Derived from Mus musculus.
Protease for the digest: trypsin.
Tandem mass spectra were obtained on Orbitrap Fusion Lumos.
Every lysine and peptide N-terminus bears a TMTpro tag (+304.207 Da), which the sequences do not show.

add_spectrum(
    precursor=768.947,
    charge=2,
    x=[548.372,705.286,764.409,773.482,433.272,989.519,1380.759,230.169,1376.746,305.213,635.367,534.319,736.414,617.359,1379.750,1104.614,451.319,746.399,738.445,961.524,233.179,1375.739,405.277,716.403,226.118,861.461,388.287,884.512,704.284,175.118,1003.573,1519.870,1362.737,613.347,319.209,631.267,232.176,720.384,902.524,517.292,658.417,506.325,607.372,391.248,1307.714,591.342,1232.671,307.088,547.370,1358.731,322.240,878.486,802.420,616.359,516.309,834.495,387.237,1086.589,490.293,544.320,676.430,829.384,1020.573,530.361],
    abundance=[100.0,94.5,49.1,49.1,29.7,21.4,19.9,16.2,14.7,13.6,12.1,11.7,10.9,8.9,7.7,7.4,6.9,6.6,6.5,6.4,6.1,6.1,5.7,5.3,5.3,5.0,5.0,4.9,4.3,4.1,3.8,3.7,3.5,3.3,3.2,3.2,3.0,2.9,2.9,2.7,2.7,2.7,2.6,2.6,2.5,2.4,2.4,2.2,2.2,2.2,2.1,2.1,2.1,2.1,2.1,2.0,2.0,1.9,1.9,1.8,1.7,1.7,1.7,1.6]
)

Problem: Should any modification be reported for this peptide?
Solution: No, none.

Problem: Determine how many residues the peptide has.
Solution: Length: 8 residues.

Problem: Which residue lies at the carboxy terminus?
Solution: K (lysine).

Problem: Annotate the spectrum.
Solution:
  451.319 y1 +K
  548.372 y2 +P
  676.430 y3 +Q
  773.482 y4 +P
  902.524 y5 +E
  1003.573 y6 +T
  1104.614 y7 +T
  433.272 b1 +Q
  534.319 b2 +T
  635.367 b3 +T
  764.409 b4 +E
  861.461 b5 +P
  989.519 b6 +Q
  530.361 y2-H2O
  658.417 y3-H2O
  884.512 y5-H2O
  516.309 b2-H2O
  517.292 b2-NH3
  617.359 b3-H2O
  746.399 b4-H2O
  405.277 a1
  506.325 a2
  607.372 a3
  736.414 a4
  961.524 a6
  226.118 internal PQ
  305.213 intact tag

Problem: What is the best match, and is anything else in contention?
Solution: QTTEPQPK
Reliability: near certain, 99%

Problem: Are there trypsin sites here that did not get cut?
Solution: Missed sites: 0.

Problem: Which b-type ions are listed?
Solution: b1, b2, b3, b4, b5 and b6.

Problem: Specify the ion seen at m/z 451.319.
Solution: The signal at m/z 451.319 is annotated y1: the last residue (K), charge 1+.

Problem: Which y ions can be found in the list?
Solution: y1, y2, y3, y4, y5, y6 and y7.